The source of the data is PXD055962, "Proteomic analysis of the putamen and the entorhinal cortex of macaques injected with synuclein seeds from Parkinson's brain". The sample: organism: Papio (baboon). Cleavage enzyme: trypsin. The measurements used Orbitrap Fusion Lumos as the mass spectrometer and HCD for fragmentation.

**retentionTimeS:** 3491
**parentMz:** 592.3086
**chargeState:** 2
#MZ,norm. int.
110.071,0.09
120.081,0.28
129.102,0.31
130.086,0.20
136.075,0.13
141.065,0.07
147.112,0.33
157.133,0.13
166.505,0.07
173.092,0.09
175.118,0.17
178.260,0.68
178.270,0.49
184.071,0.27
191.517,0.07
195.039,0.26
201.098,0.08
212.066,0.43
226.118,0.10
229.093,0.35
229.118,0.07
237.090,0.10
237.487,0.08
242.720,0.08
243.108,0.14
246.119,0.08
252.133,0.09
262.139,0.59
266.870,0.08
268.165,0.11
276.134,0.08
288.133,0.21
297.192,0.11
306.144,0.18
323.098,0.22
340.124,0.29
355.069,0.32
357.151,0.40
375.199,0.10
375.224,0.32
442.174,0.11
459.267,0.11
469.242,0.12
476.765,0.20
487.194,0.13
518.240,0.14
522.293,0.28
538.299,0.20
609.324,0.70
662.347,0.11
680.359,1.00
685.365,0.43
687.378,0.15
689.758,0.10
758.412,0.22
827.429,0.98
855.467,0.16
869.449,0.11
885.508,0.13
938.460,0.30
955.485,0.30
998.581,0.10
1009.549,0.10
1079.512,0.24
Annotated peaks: 147.112 -> y1 +K | 262.139 -> y2 +D | 375.224 -> y3 +I | 522.293 -> y4 +F | 609.324 -> y5 +S | 680.359 -> y6 +A | 827.429 -> y7 +F | 229.093 -> b2 +NN | 129.102 -> y1-H2O | 130.086 -> y1-NH3 | 662.347 -> y6-H2O | 212.066 -> b2-NH3 | 201.098 -> a2 | 288.133 -> FAS-H2O internal | 306.144 -> FAS internal | 120.081 -> imm F
Rank 1: NNKFASFIDK
Match probability: 99%
Other possibilities: none close
Modified residues: none | Elemental formula: C54H82N14O16 | Calculated mass: 1182.6033 Da | Intensity explained: 43% | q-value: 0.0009 | Precursor neutral mass: 1182.603 Da | Specificity: one end was not made by the enzyme